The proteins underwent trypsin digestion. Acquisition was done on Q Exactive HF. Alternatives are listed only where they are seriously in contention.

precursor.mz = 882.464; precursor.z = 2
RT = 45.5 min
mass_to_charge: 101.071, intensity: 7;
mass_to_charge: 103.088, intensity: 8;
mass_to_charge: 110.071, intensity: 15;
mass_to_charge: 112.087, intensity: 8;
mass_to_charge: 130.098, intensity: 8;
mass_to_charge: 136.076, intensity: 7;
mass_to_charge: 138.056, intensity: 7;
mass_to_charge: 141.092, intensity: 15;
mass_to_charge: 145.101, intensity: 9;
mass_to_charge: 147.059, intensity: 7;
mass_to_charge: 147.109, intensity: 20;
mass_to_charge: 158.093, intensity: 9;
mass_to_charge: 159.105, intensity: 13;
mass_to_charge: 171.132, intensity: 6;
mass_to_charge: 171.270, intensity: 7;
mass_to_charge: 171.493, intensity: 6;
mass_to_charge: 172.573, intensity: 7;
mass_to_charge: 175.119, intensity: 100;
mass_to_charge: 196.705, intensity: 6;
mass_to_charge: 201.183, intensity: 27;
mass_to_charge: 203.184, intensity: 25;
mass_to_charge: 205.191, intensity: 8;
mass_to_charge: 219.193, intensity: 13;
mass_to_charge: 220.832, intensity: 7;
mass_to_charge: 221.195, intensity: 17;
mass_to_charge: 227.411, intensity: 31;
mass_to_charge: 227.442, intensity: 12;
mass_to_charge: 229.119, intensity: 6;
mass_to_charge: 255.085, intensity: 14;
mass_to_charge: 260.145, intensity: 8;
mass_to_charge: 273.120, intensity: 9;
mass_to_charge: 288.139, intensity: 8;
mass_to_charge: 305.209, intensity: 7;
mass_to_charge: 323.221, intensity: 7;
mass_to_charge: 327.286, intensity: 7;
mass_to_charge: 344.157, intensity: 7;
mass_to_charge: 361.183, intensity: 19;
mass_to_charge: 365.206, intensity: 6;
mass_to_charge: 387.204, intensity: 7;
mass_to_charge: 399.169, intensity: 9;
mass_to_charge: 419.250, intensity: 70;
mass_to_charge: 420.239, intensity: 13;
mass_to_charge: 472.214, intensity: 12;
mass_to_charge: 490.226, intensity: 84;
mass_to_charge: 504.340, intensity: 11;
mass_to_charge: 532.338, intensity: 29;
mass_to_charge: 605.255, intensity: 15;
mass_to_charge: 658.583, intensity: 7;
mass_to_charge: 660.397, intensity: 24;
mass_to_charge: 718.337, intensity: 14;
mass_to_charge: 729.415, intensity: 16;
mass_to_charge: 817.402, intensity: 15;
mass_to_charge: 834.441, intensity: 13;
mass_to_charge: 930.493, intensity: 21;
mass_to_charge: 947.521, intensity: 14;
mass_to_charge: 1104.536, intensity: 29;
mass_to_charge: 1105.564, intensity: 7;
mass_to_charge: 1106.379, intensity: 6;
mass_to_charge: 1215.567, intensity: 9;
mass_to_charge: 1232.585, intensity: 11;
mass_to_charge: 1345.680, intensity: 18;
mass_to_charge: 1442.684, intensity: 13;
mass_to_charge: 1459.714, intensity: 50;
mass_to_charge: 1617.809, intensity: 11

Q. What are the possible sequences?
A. [iTRAQ8plex]-NLQC[Propionamide]LVIDEADR
Estimated probability: 90%

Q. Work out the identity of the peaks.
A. 175.119 is y1 | 361.183 is y3 | 490.226 is y4 | 605.255 is y5 | 718.337 is y6 | 817.402 is y7 | 930.493 is y8 | 1104.536 is y9 | 1232.585 is y10 | 1345.680 is y11 | 419.250 is b1 | 532.338 is b2 | 660.397 is b3 | 834.441 is b4 | 947.521 is b5 | 158.093 is y1-NH3 | 273.120 is y2-NH3 | 344.157 is y3-NH3 | 472.214 is y4-H2O | 1215.567 is y10-NH3 | 504.340 is a2 | 229.119 is internal-ID | 288.139 is internal-C[Propionamide]L | 387.204 is internal-C[Propionamide]LV | 101.071 is immonium Q | 112.087 is immonium R-NH3 | 305.209 is tag ion

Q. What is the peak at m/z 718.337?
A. The ion y6 accounts for m/z 718.337: the last 6 residues (IDEADR), charge 1+.

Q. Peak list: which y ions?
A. y1, y3, y4, y5, y6, y7, y8, y9, y10 and y11.

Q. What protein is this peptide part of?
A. ATP-dependent RNA helicase (A0A8C2R963), residues 419 to 430 (other genes whose proteins hold it: 3).

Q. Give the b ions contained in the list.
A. b1, b2, b3, b4 and b5.